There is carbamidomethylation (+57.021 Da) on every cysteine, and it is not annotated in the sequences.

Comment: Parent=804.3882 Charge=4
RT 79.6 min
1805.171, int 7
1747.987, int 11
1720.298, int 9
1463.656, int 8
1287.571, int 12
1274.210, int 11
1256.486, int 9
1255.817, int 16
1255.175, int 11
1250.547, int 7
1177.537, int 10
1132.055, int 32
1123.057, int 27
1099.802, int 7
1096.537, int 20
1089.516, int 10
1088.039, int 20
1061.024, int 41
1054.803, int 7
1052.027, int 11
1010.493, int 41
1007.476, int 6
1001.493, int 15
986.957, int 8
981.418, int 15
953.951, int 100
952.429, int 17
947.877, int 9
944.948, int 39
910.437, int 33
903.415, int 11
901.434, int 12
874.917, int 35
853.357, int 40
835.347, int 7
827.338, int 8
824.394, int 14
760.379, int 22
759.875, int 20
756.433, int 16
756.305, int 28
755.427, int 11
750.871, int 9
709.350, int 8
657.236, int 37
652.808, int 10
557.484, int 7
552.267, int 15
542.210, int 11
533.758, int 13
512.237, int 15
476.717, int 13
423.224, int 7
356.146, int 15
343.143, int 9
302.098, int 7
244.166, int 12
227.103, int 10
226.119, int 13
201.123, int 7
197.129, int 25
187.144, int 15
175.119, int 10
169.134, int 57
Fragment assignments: {"y1": 175.119, "y10^2": 652.808, "y11^2": 709.350, "y12^2": 759.875, "y13^2": 824.394, "y14^2": 874.917, "y15^2": 910.437, "y16^2": 953.951, "y17^2": 1010.493, "y18^2": 1061.024, "y19^2": 1096.537, "y20^2": 1132.055, "b2": 197.129, "b4": 423.224, "b5": 552.267, "b8": 853.357, "b9": 952.429, "y10-NH3": 1287.571, "y12-H2O^2": 750.871, "y15-H2O^2": 901.434, "y16-H2O^2": 944.948, "y17-H2O^2": 1001.493, "y20-H2O^2": 1123.057, "b8-H2O": 835.347, "b12-H2O": 1177.537, "a2": 169.134, "internal IS": 201.123, "internal PE": 227.103, "internal GED": 302.098, "internal PEE": 356.146, "internal PEEGE": 542.210, "internal PEEGED": 657.236, "y12^2 M+1": 760.379}
Sequence: PVPEEGEDVAATISATETLSEEEQEELRR (very strong, 99%)
PTMs: none | Calculated monoisotopic mass: 3213.5161 Da | Mass error: +2.4 ppm | Bond coverage: 16 of 28 | Protein's organism: Homo sapiens | Stretches of unproven order: P1-V2, P3-E4, G6-D8, S20-R28

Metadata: The sample originates from Homo sapiens. Conditions of this sample: clinical group: histologically normal; time: adult; material: pancreas; extract: basic reversed-phase peptide fractionation; method: basic reversed-phase fractionation, LTQ Orbitrap Elite; fraction: 18. Fragmentation used: HCD.